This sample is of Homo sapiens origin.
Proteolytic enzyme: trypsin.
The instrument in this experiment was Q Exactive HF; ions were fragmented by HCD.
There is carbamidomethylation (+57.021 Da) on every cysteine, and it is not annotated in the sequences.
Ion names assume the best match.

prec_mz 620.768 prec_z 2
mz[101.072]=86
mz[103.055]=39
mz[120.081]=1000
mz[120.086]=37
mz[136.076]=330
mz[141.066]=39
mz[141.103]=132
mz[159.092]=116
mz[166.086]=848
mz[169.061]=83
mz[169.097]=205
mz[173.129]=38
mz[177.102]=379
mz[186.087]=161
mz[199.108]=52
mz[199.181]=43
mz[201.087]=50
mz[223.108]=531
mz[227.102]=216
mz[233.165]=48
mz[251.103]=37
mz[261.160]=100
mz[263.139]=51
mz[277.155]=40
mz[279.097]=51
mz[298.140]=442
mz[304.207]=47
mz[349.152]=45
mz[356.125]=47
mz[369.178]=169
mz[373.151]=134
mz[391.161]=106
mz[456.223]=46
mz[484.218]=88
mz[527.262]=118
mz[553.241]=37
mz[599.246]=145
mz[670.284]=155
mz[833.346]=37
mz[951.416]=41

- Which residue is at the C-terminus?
  Phenylalanine, symbol F.

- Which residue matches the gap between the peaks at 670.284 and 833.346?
  The observed gap, 163.062, agrees with the residue mass of tyrosine (Y), 163.063.

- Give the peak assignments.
  166.086 y(1) +F; 223.108 y(2) +G; 169.097 b(2) +AP; 298.140 b(3) +E; 369.178 b(4) +A; 670.284 b(6) +WD; 833.346 b(7) +Y; 391.161 y(4)-NH3; 141.103 a(2); 186.087 internal GQ; 199.108 internal PE-CO; 201.087 internal EA; 227.102 internal PE; 251.103 internal DY-CO; 279.097 internal DY; 349.152 internal YGQ; 373.151 internal AWD; 484.218 internal PEAW; 599.246 internal PEAWD; 101.072 immonium Q; 120.081 immonium F; 136.076 immonium Y; 159.092 immonium W

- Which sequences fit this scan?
  APEAWDYGQGF
Match confidence: 0.99
Could also be: none

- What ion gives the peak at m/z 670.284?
  The annotation at m/z 670.284 is b(6), which stands for the first 6 residues (APEAWD), charge 1+.

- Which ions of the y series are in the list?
  y1 and y2.

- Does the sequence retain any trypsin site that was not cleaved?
  There are none.

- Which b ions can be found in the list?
  b2, b3, b4, b6 and b7.